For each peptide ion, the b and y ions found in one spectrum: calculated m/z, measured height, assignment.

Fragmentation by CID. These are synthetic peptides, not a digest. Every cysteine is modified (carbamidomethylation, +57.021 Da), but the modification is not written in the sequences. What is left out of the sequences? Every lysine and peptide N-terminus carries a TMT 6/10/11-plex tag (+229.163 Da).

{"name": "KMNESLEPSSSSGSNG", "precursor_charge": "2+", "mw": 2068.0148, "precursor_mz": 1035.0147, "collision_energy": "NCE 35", "peaks": {"421.168": [10, "y5"], "508.200": [20, "y6"], "587.428": [60, "b1"], "595.232": [30, "y7"], "694.386": [40, "b8^2"], "718.469": [30, "b2"], "737.902": [60, "b9^2"], "779.317": [470, "y9"], "781.418": [80, "b10^2"], "824.934": [70, "b11^2"], "832.512": [50, "b3"], "868.451": [70, "b12^2"], "896.961": [90, "b13^2"], "908.359": [60, "y10"], "940.477": [140, "b14^2"], "961.554": [150, "b4"], "997.499": [250, "b15^2"], "1048.586": [50, "b5"], "1108.475": [20, "y12"], "1161.670": [220, "b6"], "1290.713": [1000, "b7"], "1387.766": [20, "b8"], "1474.798": [20, "b9"], "1561.830": [10, "b10"]}}

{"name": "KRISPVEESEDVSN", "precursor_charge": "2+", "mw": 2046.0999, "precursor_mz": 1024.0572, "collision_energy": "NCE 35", "peaks": {"634.908": [60, "b7^2"], "699.429": [110, "b8^2"], "742.945": [20, "b9^2"], "743.529": [30, "b2"], "807.467": [120, "b10^2"], "856.613": [60, "b3"], "864.980": [1000, "b11^2"], "914.514": [160, "b12^2"], "943.645": [40, "b4"], "958.030": [130, "b13^2"], "1007.416": [100, "y9"], "1139.766": [10, "b6"], "1268.809": [30, "b7"], "1397.852": [10, "b8"]}}

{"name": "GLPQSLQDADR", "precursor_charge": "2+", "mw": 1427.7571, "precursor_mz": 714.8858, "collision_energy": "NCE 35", "peaks": {"287.192": [353, "b1"], "361.183": [471, "y3"], "400.276": [529, "b2"], "476.210": [59, "y4"], "604.269": [59, "y5"], "625.387": [235, "b4"], "804.385": [118, "y7"], "825.503": [177, "b6"], "953.562": [118, "b7"], "1029.496": [1000, "y9"], "1068.589": [647, "b8"], "1139.626": [59, "b9"], "1254.653": [471, "b10"]}}

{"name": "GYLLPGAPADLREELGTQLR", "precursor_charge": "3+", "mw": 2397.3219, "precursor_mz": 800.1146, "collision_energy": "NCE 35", "peaks": {"450.255": [227, "b2"], "551.304": [45, "y9^2"], "563.339": [500, "b3"], "574.331": [136, "y5"], "665.360": [91, "y11^2"], "676.423": [1000, "b4"], "687.415": [273, "y6"], "727.422": [136, "b12^2"], "749.405": [91, "y13^2"], "784.923": [136, "y14^2"], "813.434": [45, "y15^2"], "816.457": [136, "y7"], "830.497": [91, "b6"], "856.464": [182, "b14^2"], "861.960": [500, "y16^2"], "901.534": [318, "b7"], "913.006": [91, "b15^2"], "918.502": [136, "y17^2"], "945.500": [227, "y8"], "975.044": [182, "y18^2"], "1056.070": [318, "b18^2"], "1112.612": [91, "b19^2"], "1184.651": [909, "b10"], "1214.685": [91, "y10"]}}

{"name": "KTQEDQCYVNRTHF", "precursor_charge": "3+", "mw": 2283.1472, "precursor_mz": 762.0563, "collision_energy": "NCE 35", "peaks": {"294.218": [26, "b1^2"], "303.145": [39, "y2"], "344.742": [39, "b2^2"], "387.206": [13, "y6^2"], "404.193": [26, "y3"], "408.771": [65, "b3^2"], "473.292": [143, "b4^2"], "530.806": [1000, "b5^2"], "560.294": [39, "y4"], "587.428": [52, "b1"], "594.835": [182, "b6^2"], "612.783": [26, "y9^2"], "670.296": [26, "y10^2"], "674.337": [312, "y5"], "688.476": [52, "b2"], "734.817": [91, "y11^2"], "773.405": [91, "y6"], "798.847": [13, "y12^2"], "805.916": [91, "b9^2"], "816.534": [26, "b3"], "849.370": [26, "y13^2"], "862.938": [104, "b10^2"], "936.469": [117, "y7"], "940.988": [130, "b11^2"], "945.577": [39, "b4"], "991.512": [130, "b12^2"], "1060.041": [52, "b13^2"], "1060.604": [195, "b5"], "1096.499": [78, "y8"], "1188.662": [26, "b6"], "1224.558": [273, "y9"], "1339.585": [39, "y10"], "1468.627": [13, "y11"]}}

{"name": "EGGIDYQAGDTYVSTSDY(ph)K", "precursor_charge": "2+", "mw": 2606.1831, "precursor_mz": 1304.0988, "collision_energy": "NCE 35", "peaks": {"376.276": [40, "y1"], "416.234": [20, "b2"], "473.256": [80, "b3"], "586.340": [90, "b4"], "619.305": [340, "y2"], "701.367": [1000, "b5"], "734.332": [60, "y3"], "772.840": [10, "y11^2"], "821.364": [160, "y4"], "864.430": [150, "b6"], "872.387": [10, "y13^2"], "922.412": [150, "y5"], "953.919": [10, "y14^2"], "992.489": [380, "b7"], "1009.444": [530, "y6"], "1011.433": [20, "y15^2"], "1063.526": [220, "b8"], "1108.512": [170, "y7"], "1120.547": [90, "b9"], "1124.996": [10, "y18^2"], "1235.574": [970, "b10"], "1271.576": [320, "y8"], "1336.622": [170, "b11"], "1372.624": [630, "y9"], "1487.650": [60, "y10"], "1499.685": [200, "b12"], "1544.672": [230, "y11"], "1598.754": [470, "b13"], "1615.709": [230, "y12"], "1685.786": [80, "b14"], "1743.768": [30, "y13"], "1786.833": [40, "b15"], "1873.865": [30, "b16"], "1906.831": [420, "y14"], "1988.892": [240, "b17"]}}

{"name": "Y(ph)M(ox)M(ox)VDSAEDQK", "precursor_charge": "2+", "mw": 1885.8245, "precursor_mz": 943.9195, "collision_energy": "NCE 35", "peaks": {"376.276": [110, "y1"], "473.200": [60, "b1"], "504.334": [840, "y2"], "619.361": [170, "y3"], "620.235": [70, "b2"], "748.404": [110, "y4"], "767.271": [40, "b3"], "819.441": [110, "y5"], "866.339": [180, "b4"], "906.473": [1000, "y6"], "981.366": [550, "b5"], "1021.500": [140, "y7"], "1068.398": [20, "b6"], "1120.568": [50, "y8"], "1139.435": [10, "b7"], "1267.604": [30, "y9"], "1268.478": [80, "b8"], "1383.505": [570, "b9"], "1414.639": [20, "y10"], "1511.563": [70, "b10"]}}

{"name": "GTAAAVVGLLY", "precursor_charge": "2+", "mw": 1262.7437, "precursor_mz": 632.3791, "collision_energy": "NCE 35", "peaks": {"295.165": [429, "y2"], "465.271": [286, "y4"], "564.339": [571, "y5"], "601.351": [286, "b5"], "700.419": [714, "b6"], "799.488": [429, "b7"], "856.509": [571, "b8"], "969.593": [1000, "b9"]}}

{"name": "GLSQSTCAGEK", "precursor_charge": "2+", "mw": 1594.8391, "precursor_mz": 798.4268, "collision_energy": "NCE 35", "peaks": {"287.192": [294, "b1"], "376.276": [1000, "y1"], "400.276": [412, "b2"], "487.308": [294, "b3"], "491.247": [59, "y7^2"], "505.318": [177, "y2"], "555.277": [59, "y8^2"], "562.340": [588, "y3"], "598.793": [294, "y9^2"], "615.366": [588, "b4"], "633.377": [529, "y4"], "655.335": [177, "y10^2"], "702.398": [412, "b5"], "803.446": [59, "b6"], "894.455": [471, "y6"], "963.477": [353, "b7"], "981.487": [765, "y7"], "1034.514": [412, "b8"], "1091.535": [177, "b9"], "1109.546": [529, "y8"], "1196.578": [647, "y9"], "1220.578": [706, "b10"], "1309.662": [118, "y10"]}}

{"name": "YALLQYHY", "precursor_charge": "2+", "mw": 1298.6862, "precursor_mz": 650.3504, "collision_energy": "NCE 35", "peaks": {"319.140": [254, "y2"], "393.234": [30, "b1"], "454.237": [60, "y7^2"], "464.271": [60, "b2"], "482.203": [134, "y3"], "559.813": [806, "b7^2"], "577.355": [164, "b3"], "610.262": [30, "y4"], "690.439": [164, "b4"], "723.346": [30, "y5"], "818.497": [642, "b5"], "836.430": [15, "y6"], "907.467": [30, "y7"], "981.561": [1000, "b6"], "1118.620": [15, "b7"]}}

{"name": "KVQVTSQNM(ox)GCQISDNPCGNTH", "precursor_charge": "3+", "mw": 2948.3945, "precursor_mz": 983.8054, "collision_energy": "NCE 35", "peaks": {"343.140": [10, "y6^2"], "371.167": [10, "y3"], "407.781": [50, "b3^2"], "428.189": [80, "y4"], "457.675": [70, "y8^2"], "507.839": [100, "b5^2"], "551.355": [60, "b6^2"], "587.428": [80, "b1"], "588.219": [80, "y5"], "615.385": [100, "b7^2"], "672.406": [310, "b8^2"], "685.272": [590, "y6"], "686.497": [210, "b2"], "730.288": [10, "y13^2"], "745.924": [220, "b9^2"], "774.434": [90, "b10^2"], "799.315": [460, "y7"], "803.806": [10, "y14^2"], "814.555": [110, "b3"], "854.450": [180, "b11^2"], "860.827": [20, "y15^2"], "913.624": [160, "b4"], "914.342": [190, "y8"], "918.479": [800, "b12^2"], "924.857": [20, "y16^2"], "968.373": [20, "y17^2"], "1001.374": [510, "y9"], "1014.671": [150, "b5"], "1018.896": [140, "y18^2"], "1068.431": [50, "y19^2"], "1076.051": [910, "b15^2"], "1101.703": [300, "b6"], "1114.458": [190, "y10"], "1133.072": [1000, "b16^2"], "1181.994": [40, "y21^2"], "1229.762": [170, "b7"], "1242.517": [40, "y11"], "1261.614": [60, "b18^2"], "1290.125": [60, "b19^2"], "1343.805": [110, "b8"], "1347.146": [150, "b20^2"], "1397.670": [100, "b21^2"], "1402.547": [30, "y12"], "1459.569": [110, "y13"], "1490.840": [20, "b9"], "1547.862": [10, "b10"], "1606.604": [30, "y14"], "1720.647": [20, "y15"], "1935.738": [10, "y17"]}}

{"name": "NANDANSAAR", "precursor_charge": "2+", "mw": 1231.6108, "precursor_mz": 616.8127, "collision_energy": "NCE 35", "peaks": {"175.119": [40, "y1"], "246.156": [20, "y2"], "317.193": [20, "y3"], "344.213": [90, "b1"], "404.225": [10, "y4"], "415.250": [80, "b2"], "445.210": [30, "y9^2"], "518.268": [50, "y5"], "529.293": [100, "b3"], "589.305": [1000, "y6"], "644.320": [710, "b4"], "704.332": [20, "y7"], "715.357": [40, "b5"], "818.375": [90, "y8"], "829.400": [60, "b6"], "889.412": [110, "y9"], "916.432": [90, "b7"], "987.469": [120, "b8"], "1058.506": [370, "b9"]}}

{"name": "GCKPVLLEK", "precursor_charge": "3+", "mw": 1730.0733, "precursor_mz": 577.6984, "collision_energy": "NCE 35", "peaks": {"287.192": [22, "b1"], "376.276": [378, "y1"], "402.744": [267, "b3^2"], "447.222": [67, "b2"], "451.270": [44, "b4^2"], "464.307": [44, "y6^2"], "500.804": [667, "b5^2"], "505.318": [578, "y2"], "557.346": [1000, "b6^2"], "613.888": [267, "b7^2"], "618.402": [400, "y3"], "642.936": [89, "y7^2"], "678.410": [311, "b8^2"], "722.952": [67, "y8^2"], "731.486": [267, "y4"], "804.480": [22, "b3"], "830.555": [44, "y5"], "927.608": [200, "y6"], "1000.601": [22, "b5"]}}